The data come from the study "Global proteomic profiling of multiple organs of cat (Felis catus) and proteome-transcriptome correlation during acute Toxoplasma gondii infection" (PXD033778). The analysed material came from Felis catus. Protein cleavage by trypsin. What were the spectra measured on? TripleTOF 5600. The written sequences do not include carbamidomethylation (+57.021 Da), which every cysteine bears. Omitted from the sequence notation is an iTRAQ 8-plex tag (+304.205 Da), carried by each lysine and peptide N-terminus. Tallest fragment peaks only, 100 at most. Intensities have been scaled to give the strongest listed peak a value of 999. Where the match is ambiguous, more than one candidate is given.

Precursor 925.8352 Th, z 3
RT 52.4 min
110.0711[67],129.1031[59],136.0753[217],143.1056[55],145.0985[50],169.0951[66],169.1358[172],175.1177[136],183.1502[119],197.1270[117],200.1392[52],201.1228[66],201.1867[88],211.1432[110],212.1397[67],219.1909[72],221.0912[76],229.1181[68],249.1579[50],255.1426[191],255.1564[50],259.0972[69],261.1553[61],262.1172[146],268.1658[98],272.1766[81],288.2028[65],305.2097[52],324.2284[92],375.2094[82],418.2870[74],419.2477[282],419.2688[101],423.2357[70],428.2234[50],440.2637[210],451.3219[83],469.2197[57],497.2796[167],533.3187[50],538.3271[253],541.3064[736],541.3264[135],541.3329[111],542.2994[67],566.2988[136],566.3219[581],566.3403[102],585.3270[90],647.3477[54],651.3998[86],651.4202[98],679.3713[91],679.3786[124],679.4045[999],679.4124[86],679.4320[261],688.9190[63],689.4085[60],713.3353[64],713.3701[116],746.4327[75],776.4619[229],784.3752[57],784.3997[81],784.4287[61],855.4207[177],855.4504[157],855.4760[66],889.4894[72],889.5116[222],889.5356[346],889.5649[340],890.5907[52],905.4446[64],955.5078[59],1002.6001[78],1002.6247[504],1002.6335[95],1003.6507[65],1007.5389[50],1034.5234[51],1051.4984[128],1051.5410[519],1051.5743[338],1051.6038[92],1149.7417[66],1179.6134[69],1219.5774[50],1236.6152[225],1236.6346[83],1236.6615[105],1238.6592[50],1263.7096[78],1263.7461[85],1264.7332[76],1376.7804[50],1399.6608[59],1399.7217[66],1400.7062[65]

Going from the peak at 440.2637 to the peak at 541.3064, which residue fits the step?
With a residue mass of 101.0477, threonine (T) matches the gap of 101.0427.

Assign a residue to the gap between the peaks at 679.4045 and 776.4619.
The interval measures 97.0574 and matches proline (P), residue mass 97.0528.

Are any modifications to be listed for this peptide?
No modifications to list.

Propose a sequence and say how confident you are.
NFLPILFNLYGQPVAAGDTPAPR
Estimated probability: 0.99

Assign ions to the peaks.
immonium Y 136.0753 | y1 175.1177 | int. LP-CO 183.1502 | int. PV 197.1270 | int. LP 211.1432 | int. YG 221.0912 | y2-NH3 255.1426 | int. FN 262.1172 | int. PVA 268.1658 | y2 272.1766 | int. LPI 324.2284 | b1 419.2477 | y4-NH3 423.2357 | y9^2+ 428.2234 | y4 440.2637 | a2 538.3271 | y5 541.3064 | b2 566.3219 | a3 651.4202 | b3 679.4045 | y7 713.3701 | b4 776.4619 | y8 784.3997 | y9 855.4207 | b5 889.5356 | b6 1002.6247 | y11-NH3 1034.5234 | y11 1051.5410 | y12 1179.6134 | y13 1236.6346 | b8 1263.7461 | y14 1399.7217

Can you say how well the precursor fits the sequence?
The theoretical value, m/z 925.8427, yields a relative error of -8.1 ppm.

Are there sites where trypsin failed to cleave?
None present.